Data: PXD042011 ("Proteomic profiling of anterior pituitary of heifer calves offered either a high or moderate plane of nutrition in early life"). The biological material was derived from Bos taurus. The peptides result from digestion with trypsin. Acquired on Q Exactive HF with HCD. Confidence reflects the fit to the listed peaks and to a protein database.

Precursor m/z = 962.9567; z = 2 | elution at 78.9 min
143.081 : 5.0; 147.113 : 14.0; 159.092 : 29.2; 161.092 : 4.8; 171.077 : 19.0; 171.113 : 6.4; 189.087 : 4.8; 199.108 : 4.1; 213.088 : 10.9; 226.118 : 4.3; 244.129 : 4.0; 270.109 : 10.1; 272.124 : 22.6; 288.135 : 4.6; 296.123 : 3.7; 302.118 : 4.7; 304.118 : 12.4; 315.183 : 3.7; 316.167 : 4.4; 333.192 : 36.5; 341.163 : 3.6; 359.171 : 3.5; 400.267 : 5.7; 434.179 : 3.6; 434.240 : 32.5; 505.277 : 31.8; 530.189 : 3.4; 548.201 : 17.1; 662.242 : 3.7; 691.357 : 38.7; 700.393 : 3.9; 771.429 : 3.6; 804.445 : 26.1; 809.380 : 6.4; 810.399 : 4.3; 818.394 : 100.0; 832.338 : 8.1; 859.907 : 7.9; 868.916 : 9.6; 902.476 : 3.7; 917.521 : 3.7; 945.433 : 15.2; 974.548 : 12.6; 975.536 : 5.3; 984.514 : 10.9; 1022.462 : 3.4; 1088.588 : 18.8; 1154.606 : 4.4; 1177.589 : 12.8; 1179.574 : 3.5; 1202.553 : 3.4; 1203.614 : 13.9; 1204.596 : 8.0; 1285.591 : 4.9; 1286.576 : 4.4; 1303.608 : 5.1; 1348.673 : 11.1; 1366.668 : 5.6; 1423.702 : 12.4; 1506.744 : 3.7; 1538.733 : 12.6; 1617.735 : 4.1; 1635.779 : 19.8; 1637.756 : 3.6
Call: TSTPN[+0.9840]GYDNGIIWATWK
Posterior probability: 99%
Precursor error: -0.8 ppm | Backbone bonds with an ion: 15 of 16 | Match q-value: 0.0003 | Protein match: Fibrinogen gamma-B chain (FGG, P12799) | Observed mass: 1923.899 Da | Order not shown by the fragments: T1-S2
Ions assigned: 818.394: y14^2, 691.357: y5, 333.192: y2, 434.240: y3, 505.277: y4, 159.092: W immonium, 804.445: y6, 272.124: b3-H2O, 1635.779: y14, 171.077: b2-H2O, 1088.588: y9, 548.201: int. PN[+0.9840]GYD, 147.113: y1, 1203.614: y10, 974.548: y8, 1538.733: y13, 1423.702: y12, 1348.673: y11-H2O, 213.088: int. PN[+0.9840], 270.109: int. PN[+0.9840]G, 868.916: y15^2, 859.907: y15-H2O^2, 171.113: int. GI, 809.380: y14-H2O^2, 1366.668: y11, 189.087: b2, 161.092: a2, 288.135: int. TW, 316.167: y2-NH3, 199.108: int. TP, 917.521: y7, 315.183: y2-H2O, 662.242: int. PN[+0.9840]GYDN, 341.163: int. WAT-H2O, 359.171: int. WAT